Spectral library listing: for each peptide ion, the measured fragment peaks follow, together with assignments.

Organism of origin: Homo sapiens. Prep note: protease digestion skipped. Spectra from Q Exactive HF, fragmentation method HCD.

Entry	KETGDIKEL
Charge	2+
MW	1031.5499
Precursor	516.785
m/z 72.082 I 0.633
m/z 74.061 I 0.029 ion immonium T
m/z 84.045 I 0.092 ion immonium E-H2O
m/z 84.082 I 0.872 ion immonium K-NH3
m/z 86.097 I 0.500 ion immonium L/I
m/z 87.056 I 0.106
m/z 88.040 I 0.029 ion immonium D
m/z 101.072 I 0.054
m/z 101.108 I 0.047 ion a1
m/z 102.056 I 0.190 ion immonium E
m/z 106.051 I 0.025
m/z 110.072 I 0.181
m/z 115.087 I 0.026
m/z 120.082 I 0.103
m/z 126.092 I 0.221
m/z 127.087 I 0.021
m/z 129.103 I 1.000
m/z 132.103 I 0.309 ion y1
m/z 143.119 I 0.020
m/z 155.082 I 0.125
m/z 159.077 I 0.020
m/z 169.098 I 0.020
m/z 171.113 I 0.019
m/z 173.093 I 0.467
m/z 180.103 I 0.026
m/z 181.098 I 0.019
m/z 183.150 I 0.035
m/z 186.124 I 0.050
m/z 187.109 I 0.050
m/z 189.087 I 0.020
m/z 195.114 I 0.057
m/z 197.129 I 0.065
m/z 199.109 I 0.019
m/z 200.140 I 0.025
m/z 201.088 I 0.278
m/z 203.103 I 0.021
m/z 213.124 I 0.025
m/z 213.268 I 0.073
m/z 217.083 I 0.032
m/z 222.125 I 0.024
m/z 226.120 I 0.036
m/z 226.156 I 0.030
m/z 228.135 I 0.074
m/z 231.171 I 0.035
m/z 237.136 I 0.024
m/z 240.135 I 0.117 ion b2-H2O
m/z 241.119 I 0.033 ion b2-NH3
m/z 242.187 I 0.041
m/z 243.135 I 0.224 ion y2-H2O
m/z 243.147 I 0.052
m/z 245.078 I 0.052
m/z 257.198 I 0.019
m/z 258.146 I 0.034 ion b2
m/z 274.104 I 0.047 ion int. TGD
m/z 316.115 I 0.046
m/z 359.194 I 0.040 ion b3
m/z 365.642 I 0.024
m/z 371.230 I 0.039 ion y3-H2O
m/z 379.638 I 0.040
m/z 387.190 I 0.028 ion int. TGDI
m/z 389.241 I 0.069 ion y3
m/z 430.162 I 0.024
m/z 436.711 I 0.022
m/z 442.231 I 0.038 ion b8-H2O++
m/z 442.726 I 0.044 ion b8-NH3++
m/z 451.235 I 0.094 ion b8++
m/z 456.259 I 0.024
m/z 460.251 I 0.055
m/z 473.311 I 0.021
m/z 499.265 I 0.021
m/z 502.326 I 0.030 ion y4
m/z 508.275 I 0.025 ion parent-NH3++
m/z 513.233 I 0.027 ion b5-H2O
m/z 514.219 I 0.021 ion b5-NH3
m/z 531.244 I 0.076 ion b5
m/z 571.340 I 0.029
m/z 583.353 I 0.020
m/z 589.021 I 0.111
m/z 589.356 I 0.112
m/z 589.688 I 0.048
m/z 601.261 I 0.044
m/z 612.701 I 0.211
m/z 613.035 I 0.155
m/z 613.370 I 0.095
m/z 616.331 I 0.029 ion a6
m/z 626.316 I 0.031 ion b6-H2O
m/z 627.881 I 0.022
m/z 628.381 I 0.026
m/z 644.328 I 0.134 ion b6
m/z 672.332 I 0.020
m/z 687.297 I 0.029
m/z 700.331 I 0.030
m/z 755.362 I 0.023
m/z 763.426 I 0.022
m/z 772.425 I 0.033 ion b7
m/z 775.423 I 0.039 ion y7
m/z 783.328 I 0.029
m/z 801.339 I 0.087
m/z 831.422 I 0.027
m/z 904.469 I 0.026 ion y8
Assignment confidence: 0.99